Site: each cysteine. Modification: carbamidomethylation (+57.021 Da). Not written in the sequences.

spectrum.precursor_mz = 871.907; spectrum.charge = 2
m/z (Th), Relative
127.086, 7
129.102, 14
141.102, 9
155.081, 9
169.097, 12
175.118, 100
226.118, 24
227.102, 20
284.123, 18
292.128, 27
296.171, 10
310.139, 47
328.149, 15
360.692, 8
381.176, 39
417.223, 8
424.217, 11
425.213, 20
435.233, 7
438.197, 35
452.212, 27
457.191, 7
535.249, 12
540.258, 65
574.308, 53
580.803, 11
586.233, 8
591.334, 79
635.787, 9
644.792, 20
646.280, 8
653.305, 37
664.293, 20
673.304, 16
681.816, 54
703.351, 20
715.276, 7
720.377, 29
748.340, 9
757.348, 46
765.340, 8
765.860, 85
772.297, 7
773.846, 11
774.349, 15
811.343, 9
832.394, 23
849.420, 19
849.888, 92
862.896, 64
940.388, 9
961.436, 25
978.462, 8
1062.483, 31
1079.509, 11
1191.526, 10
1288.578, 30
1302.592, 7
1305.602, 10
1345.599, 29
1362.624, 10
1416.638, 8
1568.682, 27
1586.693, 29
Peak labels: 175.12: y1 +R | 591.33: y4 +PYR | 720.38: y5 +E | 849.42: y6 +E | 978.46: y7 +E | 1079.51: y8 +T | 540.26: y8²⁺ | 1305.60: y10 +PE | 653.31: y10²⁺ | 1362.62: y11 +G | 681.82: y11²⁺ | 765.86: y13²⁺ +PA | 310.14: b3 +[Gln->pyro-Glu]-QTP | 381.18: b4 +A | 438.20: b5 +G | 535.25: b6 +P | 664.29: b7 +E | 765.34: b8 +T | 1568.68: b14 | 574.31: y4-NH3 | 703.35: y5-NH3 | 832.39: y6-NH3 | 961.44: y7-NH3 | 1062.48: y8-NH3 | 1191.53: y9-NH3 | 1288.58: y10-NH3 | 644.79: y10-NH3²⁺ | 1345.60: y11-NH3 | 673.30: y11-NH3²⁺ | 1416.64: y12-NH3 | 757.35: y13-NH3²⁺ | 292.13: b3-H2O | 646.28: b7-H2O | 862.90: precursor-H2O²⁺ | 127.09: GP-CO internal | 141.10: PA-CO internal | 155.08: GP internal | 169.10: PA internal | 226.12: PAG internal | 227.10: PE internal | 284.12: GPE internal | 328.15: PET internal | 417.22: PYR internal | 452.21: PAGPE internal | 457.19: PETE internal | 586.23: PETEE internal | 715.28: PETEEE internal
Likeliest peptide: [Gln->pyro-Glu]-QTPAGPETEEEPYRR
Est. probability: 0.99
PTMs: cyclisation to pyroglutamate on the N-terminus
Explained intensity: 82%
From protein: Metaxin-1 (MTX1, Q13505)
Precursor neutral mass: 1741.799 Da

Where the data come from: Sample from Homo sapiens. Enzyme: trypsin. Ions fragmented via HCD.